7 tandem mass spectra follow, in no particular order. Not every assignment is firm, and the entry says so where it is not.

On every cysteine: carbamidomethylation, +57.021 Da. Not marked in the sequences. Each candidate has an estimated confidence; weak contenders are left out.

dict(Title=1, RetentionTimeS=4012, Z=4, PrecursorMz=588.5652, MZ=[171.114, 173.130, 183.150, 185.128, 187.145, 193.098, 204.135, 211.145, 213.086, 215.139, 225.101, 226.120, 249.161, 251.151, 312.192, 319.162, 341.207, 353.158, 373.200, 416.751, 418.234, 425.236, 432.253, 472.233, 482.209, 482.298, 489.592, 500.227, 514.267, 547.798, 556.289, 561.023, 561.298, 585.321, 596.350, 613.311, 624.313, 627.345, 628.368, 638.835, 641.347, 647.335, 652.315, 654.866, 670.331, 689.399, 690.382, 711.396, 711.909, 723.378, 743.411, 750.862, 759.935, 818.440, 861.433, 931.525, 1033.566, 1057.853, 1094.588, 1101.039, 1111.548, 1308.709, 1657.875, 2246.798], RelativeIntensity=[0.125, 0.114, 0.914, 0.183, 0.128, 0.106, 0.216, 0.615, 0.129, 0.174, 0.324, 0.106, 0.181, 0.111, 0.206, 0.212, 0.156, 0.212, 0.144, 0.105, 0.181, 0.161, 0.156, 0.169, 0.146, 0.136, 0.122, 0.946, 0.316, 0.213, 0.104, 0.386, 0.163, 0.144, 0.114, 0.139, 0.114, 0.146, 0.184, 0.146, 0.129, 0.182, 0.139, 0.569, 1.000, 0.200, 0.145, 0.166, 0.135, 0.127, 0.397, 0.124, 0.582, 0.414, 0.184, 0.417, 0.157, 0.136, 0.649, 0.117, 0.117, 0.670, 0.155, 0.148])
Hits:
1. HSQFLGYPITLYLEKEREK [possible]
2. HSQFIGYPITLYLEKEREK [possible]
What each peak is for the leading candidate: 171.114 (internal-LG); 183.150 (internal-PI-CO); 187.145 (internal-IT-CO); 211.145 (internal-PI); 215.139 (internal-IT); 225.101 (b2); 312.192 (internal-PIT); 353.158 (b3); 432.253 (y3); 472.233 (a4); 482.209 (b4-H2O); 500.227 (b4); 547.798 (y8++); 561.298 (y4); 613.311 (b5); 652.315 (b6-H2O); 654.866 (y10++); 670.331 (b6); 689.399 (y5); 711.396 (y11++); 759.935 (y12++); 818.440 (y6); 931.525 (y7); 1094.588 (y8); 1308.709 (y10)

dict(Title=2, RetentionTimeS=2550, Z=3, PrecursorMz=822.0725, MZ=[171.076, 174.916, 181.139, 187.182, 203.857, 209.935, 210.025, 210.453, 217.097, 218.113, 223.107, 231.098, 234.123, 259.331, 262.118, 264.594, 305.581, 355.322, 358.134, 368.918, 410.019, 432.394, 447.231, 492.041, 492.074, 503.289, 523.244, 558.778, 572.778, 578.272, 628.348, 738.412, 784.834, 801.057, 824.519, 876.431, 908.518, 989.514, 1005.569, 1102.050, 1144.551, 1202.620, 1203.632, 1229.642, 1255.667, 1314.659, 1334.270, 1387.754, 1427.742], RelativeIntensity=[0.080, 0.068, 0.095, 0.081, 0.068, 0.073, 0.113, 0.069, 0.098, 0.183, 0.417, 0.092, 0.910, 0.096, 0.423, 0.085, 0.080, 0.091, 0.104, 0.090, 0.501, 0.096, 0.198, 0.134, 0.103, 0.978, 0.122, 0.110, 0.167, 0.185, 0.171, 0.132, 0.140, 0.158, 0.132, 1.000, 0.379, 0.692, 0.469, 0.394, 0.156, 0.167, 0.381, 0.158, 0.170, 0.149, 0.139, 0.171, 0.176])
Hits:
1. NFSDNQLQEGKNVIGLQMGTNR with an M+1 precursor [likely]
What each peak is: 234.123 (a2); 262.118 (b2); 358.134 (internal-DNQ); 447.231 (y4); 578.272 (y5); 876.431 (y8); 989.514 (y9); 1202.620 (y11); 1203.632 (y11 iso1); 1387.754 (y13)

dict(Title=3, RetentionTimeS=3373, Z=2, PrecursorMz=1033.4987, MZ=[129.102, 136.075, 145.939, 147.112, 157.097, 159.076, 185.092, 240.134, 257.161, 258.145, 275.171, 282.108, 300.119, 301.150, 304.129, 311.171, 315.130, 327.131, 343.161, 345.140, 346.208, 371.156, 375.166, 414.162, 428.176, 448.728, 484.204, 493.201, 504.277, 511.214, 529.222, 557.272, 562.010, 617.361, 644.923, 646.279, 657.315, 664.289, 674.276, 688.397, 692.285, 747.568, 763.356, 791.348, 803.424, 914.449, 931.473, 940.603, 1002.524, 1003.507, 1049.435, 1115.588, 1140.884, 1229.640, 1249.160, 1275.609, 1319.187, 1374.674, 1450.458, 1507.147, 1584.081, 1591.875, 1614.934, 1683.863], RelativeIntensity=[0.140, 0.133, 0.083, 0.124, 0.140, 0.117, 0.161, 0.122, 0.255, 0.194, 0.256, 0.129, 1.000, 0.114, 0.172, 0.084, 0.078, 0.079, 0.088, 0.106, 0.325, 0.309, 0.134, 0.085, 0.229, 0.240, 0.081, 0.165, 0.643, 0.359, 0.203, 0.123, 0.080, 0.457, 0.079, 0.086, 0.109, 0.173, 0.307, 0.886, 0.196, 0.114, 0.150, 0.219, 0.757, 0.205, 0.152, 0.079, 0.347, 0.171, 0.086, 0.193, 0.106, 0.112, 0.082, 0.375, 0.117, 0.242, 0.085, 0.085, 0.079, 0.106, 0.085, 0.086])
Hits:
1. PSDAGTYVCLAQN[Deamidated]ALGTAQK [confident]
Modifications: deamidation on N13; Chemical formula: C87H140N24O32S; Intensity explained: 68%; Protein's organism: Homo sapiens; Residues the ladder does not order: P1-S2, C9-L10, A11-Q12, G16-T17
What each peak is: 129.102 (y1-H2O); 136.075 (imm Y); 147.112 (y1); 157.097 (a2); 159.076 (internal-GT); 185.092 (b2); 257.161 (y2-H2O); 258.145 (y2-NH3); 275.171 (y2); 282.108 (b3-H2O); 300.119 (b3); 301.150 (internal-TAQ); 315.130 (internal-AQN[Deamidated]); 343.161 (a4); 345.140 (internal-DAGT); 346.208 (y3); 371.156 (b4); 428.176 (b5); 504.277 (y5); 511.214 (b6-H2O); 529.222 (b6); 617.361 (y6); 664.289 (a7); 674.276 (b7-H2O); 688.397 (y7); 692.285 (b7); 763.356 (a8); 791.348 (b8); 803.424 (y8); 914.449 (y9-NH3); 1002.524 (y10)

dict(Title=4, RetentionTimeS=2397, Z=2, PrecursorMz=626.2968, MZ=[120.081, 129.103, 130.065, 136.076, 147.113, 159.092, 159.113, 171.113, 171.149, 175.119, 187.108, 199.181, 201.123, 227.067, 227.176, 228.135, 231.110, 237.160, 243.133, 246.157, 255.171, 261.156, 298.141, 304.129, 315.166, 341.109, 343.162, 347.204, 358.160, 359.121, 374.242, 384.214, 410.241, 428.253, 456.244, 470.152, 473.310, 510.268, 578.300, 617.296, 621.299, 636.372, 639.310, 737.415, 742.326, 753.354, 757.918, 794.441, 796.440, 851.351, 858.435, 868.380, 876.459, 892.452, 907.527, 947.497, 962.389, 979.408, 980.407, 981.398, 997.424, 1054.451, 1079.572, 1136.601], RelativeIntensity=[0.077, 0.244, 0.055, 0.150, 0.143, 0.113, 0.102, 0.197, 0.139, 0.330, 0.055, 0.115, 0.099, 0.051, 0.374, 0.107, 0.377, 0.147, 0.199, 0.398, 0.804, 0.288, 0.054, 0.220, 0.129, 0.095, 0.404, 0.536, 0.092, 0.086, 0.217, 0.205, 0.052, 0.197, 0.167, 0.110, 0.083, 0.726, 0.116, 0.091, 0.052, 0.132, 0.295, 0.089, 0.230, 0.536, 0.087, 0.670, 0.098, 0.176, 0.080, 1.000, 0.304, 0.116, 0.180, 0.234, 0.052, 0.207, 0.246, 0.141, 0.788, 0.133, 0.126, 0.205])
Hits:
1. [Acetyl]-VIEDNEYTAR [confident]
Modifications: acetylation on the N-terminus; Chemical formula: C53H82N14O21; Intensity explained: 54%; Residues the ladder does not order: V1-I2
What each peak is: 136.076 (imm Y); 175.119 (y1); 227.176 (a2); 237.160 (b2-H2O); 243.133 (internal-IE); 246.157 (y2); 255.171 (b2); 341.109 (internal-EDN-H2O); 347.204 (y3); 358.160 (internal-IED); 359.121 (internal-EDN); 384.214 (b3); 510.268 (y4); 617.296 (prec-H2O++); 621.299 (y5-H2O); 639.310 (y5); 742.326 (b6); 753.354 (y6); 851.351 (y7-NH3); 868.380 (y7); 979.408 (y8-H2O); 980.407 (y8-H2O iso1); 997.424 (y8)

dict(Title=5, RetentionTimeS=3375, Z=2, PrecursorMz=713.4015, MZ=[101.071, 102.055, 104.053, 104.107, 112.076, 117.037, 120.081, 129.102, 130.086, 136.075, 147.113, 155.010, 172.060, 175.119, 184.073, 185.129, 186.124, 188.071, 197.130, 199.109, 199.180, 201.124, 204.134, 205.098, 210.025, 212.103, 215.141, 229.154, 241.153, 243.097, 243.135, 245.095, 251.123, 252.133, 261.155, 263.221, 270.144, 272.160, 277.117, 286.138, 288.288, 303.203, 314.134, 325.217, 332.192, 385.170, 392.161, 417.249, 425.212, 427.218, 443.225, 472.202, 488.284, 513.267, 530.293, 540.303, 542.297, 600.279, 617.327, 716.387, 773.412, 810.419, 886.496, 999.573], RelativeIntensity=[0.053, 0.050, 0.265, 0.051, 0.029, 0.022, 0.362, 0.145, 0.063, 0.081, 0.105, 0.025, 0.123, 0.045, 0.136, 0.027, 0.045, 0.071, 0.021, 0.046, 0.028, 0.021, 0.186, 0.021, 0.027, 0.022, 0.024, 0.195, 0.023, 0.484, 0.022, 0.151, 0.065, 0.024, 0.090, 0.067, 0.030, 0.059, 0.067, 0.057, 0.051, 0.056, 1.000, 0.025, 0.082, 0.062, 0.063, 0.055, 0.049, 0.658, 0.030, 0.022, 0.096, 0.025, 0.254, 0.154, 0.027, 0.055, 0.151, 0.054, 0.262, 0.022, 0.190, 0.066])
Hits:
1. [Acetyl]-EAALILGVSPTANK [confident]
Modifications: acetylation on the N-terminus; Chemical formula: C63H108N16O21; Intensity explained: 60%; Protein's organism: Homo sapiens; Residues the ladder does not order: P10-T11
What each peak is: 102.055 (imm E); 129.102 (y1-H2O); 130.086 (y1-NH3); 147.113 (y1); 172.060 (b1); 185.129 (internal-AL); 199.109 (internal-PT); 243.097 (b2); 252.133 (internal-PTA-H2O); 261.155 (y2); 270.144 (internal-PTA); 286.138 (a3); 314.134 (b3); 332.192 (y3); 427.218 (b4); 513.267 (y5-NH3); 530.293 (y5); 540.303 (b5); 617.327 (y6); 716.387 (y7); 773.412 (y8); 886.496 (y9); 999.573 (y10)

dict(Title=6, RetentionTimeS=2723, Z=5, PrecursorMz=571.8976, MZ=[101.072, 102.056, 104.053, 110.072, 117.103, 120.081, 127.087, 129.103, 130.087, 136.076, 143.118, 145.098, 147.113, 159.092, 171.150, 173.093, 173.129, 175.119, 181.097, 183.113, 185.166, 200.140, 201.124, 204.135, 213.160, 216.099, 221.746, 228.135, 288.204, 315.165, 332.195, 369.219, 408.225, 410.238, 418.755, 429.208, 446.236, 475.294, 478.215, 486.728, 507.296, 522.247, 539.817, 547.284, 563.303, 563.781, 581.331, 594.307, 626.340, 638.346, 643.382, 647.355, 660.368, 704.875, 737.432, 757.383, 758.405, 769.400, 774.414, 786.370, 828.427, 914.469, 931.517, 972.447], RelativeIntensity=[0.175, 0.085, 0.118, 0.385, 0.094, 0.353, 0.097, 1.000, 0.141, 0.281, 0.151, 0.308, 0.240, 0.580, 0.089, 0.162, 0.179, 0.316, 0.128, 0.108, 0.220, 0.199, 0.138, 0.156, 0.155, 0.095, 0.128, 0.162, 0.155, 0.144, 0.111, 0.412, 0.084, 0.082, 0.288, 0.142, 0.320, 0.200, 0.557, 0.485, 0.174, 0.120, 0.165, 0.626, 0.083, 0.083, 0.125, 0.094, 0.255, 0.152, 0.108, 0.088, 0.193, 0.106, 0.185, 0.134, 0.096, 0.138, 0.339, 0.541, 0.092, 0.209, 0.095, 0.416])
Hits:
1. KASLSLHVLETNDEKDQTANLTNQGK with an M+1 precursor [probable]
Modifications: none; Chemical formula: C119H200N36O45; Intensity explained: 46%; Protein's organism: Homo sapiens; Residues the ladder does not order: K1-A2, S3-H7, T11-D13, K15-D16, Q17-A19
What each peak is: 101.072 (imm Q); 102.056 (imm E); 110.072 (imm H); 129.103 (y1-H2O); 130.087 (y1-NH3); 147.113 (y1); 183.113 (b2-NH3); 200.140 (b2); 204.135 (y2); 315.165 (y3-NH3); 332.195 (y3); 369.219 (b7++); 410.238 (b8-NH3++); 418.755 (b8++); 429.208 (y4-NH3); 446.236 (y4); 475.294 (b9++); 539.817 (b10++); 547.284 (y5); 581.331 (b11-H2O++); 594.307 (b16+++); 660.368 (y6); 704.875 (b13++); 737.432 (b7); 757.383 (y7-NH3); 769.400 (b14++); 774.414 (y7); 828.427 (y8-NH3)

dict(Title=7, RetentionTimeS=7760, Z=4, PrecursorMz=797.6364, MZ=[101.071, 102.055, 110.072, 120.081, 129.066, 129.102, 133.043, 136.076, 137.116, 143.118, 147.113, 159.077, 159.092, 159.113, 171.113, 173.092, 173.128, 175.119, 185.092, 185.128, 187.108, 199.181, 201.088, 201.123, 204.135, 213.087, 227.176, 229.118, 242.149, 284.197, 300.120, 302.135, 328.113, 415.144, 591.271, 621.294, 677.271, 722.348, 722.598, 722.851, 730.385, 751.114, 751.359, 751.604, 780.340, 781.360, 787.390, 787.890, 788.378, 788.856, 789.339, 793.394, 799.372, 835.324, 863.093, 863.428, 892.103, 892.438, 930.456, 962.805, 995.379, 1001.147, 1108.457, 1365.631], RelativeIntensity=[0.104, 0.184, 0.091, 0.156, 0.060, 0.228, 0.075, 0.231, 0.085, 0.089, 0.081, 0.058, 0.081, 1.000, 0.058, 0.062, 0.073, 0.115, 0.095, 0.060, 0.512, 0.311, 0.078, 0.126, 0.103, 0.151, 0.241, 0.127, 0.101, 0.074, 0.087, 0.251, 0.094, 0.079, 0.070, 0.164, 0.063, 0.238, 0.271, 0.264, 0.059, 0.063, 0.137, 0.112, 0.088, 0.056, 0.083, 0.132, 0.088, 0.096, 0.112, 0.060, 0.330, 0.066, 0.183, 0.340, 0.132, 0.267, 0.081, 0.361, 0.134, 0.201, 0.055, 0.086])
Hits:
1. SVDPDSPAEASGLRAQDRIVEVN[Deamidated]GVCMEGK [possible]
2. SVDPDSPAEASGLRAQDRIVEVNGVCMEGK with an M+1 precursor [unlikely]
3. SVDPDSPAEASGLRAQ[Deamidated]DRIVEVNGVCMEGK [unlikely]
Protein's organism: Homo sapiens
What each peak is for the leading candidate: 101.071 (imm Q); 102.055 (imm E); 129.102 (y1-H2O); 133.043 (imm C(cam)); 147.113 (y1); 159.113 (a2); 187.108 (b2); 204.135 (y2); 300.120 (internal-PDS); 302.135 (b3); 328.113 (internal-DPD); 415.144 (internal-DPDS); 722.348 (y27++++); 722.598 (y27++++ iso1); 722.851 (y27++++ iso2); 780.340 (y7); 863.093 (y24+++); 863.428 (y24+++ iso1); 892.103 (y25+++); 892.438 (y25+++ iso1); 962.805 (y27+++); 1001.147 (y28+++); 1365.631 (b14-NH3)

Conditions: Organism of origin: Homo sapiens. Proteolytic enzyme: trypsin. Peptides were fragmented with HCD.